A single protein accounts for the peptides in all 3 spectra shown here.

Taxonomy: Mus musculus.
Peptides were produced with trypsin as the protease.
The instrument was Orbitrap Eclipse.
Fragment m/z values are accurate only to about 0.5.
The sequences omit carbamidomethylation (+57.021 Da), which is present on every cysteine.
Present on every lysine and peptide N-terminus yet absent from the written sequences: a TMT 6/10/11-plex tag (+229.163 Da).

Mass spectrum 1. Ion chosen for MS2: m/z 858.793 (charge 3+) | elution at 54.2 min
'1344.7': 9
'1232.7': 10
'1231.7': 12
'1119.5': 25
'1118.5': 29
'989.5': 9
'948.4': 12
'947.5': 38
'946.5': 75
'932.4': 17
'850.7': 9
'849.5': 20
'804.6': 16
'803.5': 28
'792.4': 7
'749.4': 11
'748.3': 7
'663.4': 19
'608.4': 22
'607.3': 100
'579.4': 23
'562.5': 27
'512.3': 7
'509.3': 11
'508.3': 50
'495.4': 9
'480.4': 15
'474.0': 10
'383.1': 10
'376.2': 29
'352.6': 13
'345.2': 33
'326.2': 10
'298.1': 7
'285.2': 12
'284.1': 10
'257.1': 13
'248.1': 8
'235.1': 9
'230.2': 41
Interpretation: DYVPVEGELLFHPGETWK
Conf.: near certain
Explained peaks: b3 (607.3) | y6 (946.5) | b2 (508.3) | y6 iso1 (947.5) | b1 (345.2) | y1 (376.2) | b8 (1118.5) | b5 (803.5) | y2 (562.5) | b8 iso1 (1119.5) | a3 (579.4) | b3 iso1 (608.4) | y5 (849.5) | y3 (663.4) | b6 (932.4) | b5 iso1 (804.6) | b9 (1231.7) | b2 iso1 (509.3) | b9 iso1 (1232.7) | y6²⁺ (474.0) | b7²⁺ (495.4) | b10 (1344.7) | b7 (989.5) | y4 (792.4)

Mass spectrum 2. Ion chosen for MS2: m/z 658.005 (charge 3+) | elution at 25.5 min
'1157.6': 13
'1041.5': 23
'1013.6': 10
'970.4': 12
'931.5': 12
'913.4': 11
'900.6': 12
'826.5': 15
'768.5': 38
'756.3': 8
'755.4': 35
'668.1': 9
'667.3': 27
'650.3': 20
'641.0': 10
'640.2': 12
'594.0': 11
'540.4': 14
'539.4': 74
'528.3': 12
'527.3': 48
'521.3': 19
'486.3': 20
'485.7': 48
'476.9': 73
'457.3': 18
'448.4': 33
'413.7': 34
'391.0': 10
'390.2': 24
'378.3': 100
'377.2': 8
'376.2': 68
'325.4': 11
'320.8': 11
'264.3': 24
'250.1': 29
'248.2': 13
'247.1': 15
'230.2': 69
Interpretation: CHLDASGAYTQYK
Conf.: near certain
Explained peaks: b4²⁺ (378.3) | y2 (539.4) | b7-H2O²⁺ (476.9) | y1 (376.2) | b7²⁺ (485.7) | b2 (527.3) | y4 (768.5) | b4 (755.4) | b5²⁺ (413.7) | b6-H2O²⁺ (448.4) | y3 or y10²⁺ (667.3) | b2²⁺ (264.3) | b1 (390.2) | b8 (1041.5) | y3-NH3 (650.3) | b6²⁺ (457.3) | b5 (826.5) | y2 iso1 (540.4) | b7 (970.4) | b2 iso1 (528.3) | y5 (931.5) | b9-H2O²⁺ (594.0) | b6 (913.4) | b3²⁺ (320.8) | b4 iso1 (756.3) | y1 iso1 (377.2)

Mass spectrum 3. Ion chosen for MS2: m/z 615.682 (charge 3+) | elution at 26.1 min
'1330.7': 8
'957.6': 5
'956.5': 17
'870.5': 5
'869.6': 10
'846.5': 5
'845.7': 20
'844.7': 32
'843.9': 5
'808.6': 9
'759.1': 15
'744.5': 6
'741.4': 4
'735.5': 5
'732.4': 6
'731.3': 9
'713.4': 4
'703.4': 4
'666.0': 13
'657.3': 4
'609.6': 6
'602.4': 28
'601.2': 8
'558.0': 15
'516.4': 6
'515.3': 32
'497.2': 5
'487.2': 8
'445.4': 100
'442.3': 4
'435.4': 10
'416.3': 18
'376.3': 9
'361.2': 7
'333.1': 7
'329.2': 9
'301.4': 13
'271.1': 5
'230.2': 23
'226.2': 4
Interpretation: VSVPQTDMRPEK
Conf.: near certain
Explained peaks: y5²⁺ (445.4) | b3 (515.3) | y3 (602.4) | b2 (416.3) | b7 (956.5) | y11²⁺ (759.1) | y9²⁺ (666.0) | b1 (329.2) | y1 (376.3) | y2-H2O or a3 (487.2) | y9 (1330.7) | b3 iso1 (516.4) | b7 iso1 (957.6) | b11²⁺ (735.5) | y4-NH3 (741.4)

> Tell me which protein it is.
Integrin beta-4 (Itgb4, A2A863).